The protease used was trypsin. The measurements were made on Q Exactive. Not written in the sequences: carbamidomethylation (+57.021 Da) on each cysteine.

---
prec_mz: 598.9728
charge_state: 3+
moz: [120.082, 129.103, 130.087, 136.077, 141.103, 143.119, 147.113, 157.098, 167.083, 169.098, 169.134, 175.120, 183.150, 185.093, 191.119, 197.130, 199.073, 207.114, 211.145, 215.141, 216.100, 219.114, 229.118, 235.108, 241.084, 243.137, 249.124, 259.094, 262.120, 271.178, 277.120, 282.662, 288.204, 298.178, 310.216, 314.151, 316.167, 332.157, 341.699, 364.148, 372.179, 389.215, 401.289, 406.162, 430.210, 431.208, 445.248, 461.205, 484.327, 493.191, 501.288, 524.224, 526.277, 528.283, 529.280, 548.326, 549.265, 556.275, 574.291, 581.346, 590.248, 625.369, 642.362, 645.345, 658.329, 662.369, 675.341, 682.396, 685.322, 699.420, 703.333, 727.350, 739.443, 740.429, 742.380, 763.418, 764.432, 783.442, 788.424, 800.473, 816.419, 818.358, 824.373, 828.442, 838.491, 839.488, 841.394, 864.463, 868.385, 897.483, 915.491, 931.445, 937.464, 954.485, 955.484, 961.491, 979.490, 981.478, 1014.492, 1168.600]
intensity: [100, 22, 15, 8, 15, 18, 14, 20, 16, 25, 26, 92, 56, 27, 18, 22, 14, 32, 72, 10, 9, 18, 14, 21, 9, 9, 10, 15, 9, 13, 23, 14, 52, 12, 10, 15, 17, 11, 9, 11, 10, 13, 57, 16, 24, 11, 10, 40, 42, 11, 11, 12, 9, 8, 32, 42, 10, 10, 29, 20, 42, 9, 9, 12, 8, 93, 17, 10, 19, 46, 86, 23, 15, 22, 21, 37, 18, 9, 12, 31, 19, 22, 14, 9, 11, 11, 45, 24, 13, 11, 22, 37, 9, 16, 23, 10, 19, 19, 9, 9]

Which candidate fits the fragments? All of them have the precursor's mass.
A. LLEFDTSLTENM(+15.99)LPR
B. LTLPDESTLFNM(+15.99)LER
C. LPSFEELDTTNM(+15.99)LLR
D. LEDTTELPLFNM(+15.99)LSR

Choice C (LPSFEELDTTNM(+15.99)LLR). Match counts for b and y ions: 2 for A, 3 for B, 15 for C and 3 for D.

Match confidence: very strong
Peaks accounted for: 120.082 = imm(F), 157.098 = int(PS-CO), 167.083 = int(PS-H2O), 175.120 = y1+, 183.150 = a2+, 185.093 = int(PS), 207.114 = int(SF-CO), 211.145 = b2+, 215.141 = int(EL-CO), 216.100 = int(TN), 229.118 = int(LD), 235.108 = int(SF), 241.084 = int(EE-H2O), 243.137 = int(EL), 249.124 = int(FE-CO), 259.094 = int(EE), 271.178 = y2-NH3+, 277.120 = int(FE), 288.204 = y2+, 298.178 = b3+, 372.179 = int(EEL), 401.289 = y3+, 406.162 = int(FEE), 445.248 = b4+, 461.205 = int(PSFE), 484.327 = y4-CH4SO+, 548.326 = y4+, 556.275 = b5-H2O+, 574.291 = b5+, 590.248 = int(PSFEE), 645.345 = y5-NH3+, 662.369 = y5+, 675.341 = a6+, 685.322 = b6-H2O+, 699.420 = y6-CH4SO+, 703.333 = b6+, 763.418 = y6+, 788.424 = a7+, 816.419 = b7+, 864.463 = y7+, 915.491 = y8-CH4SO+, 931.445 = b8+, 961.491 = y8-H2O+, 979.490 = y8+, 1014.492 = b9-H2O+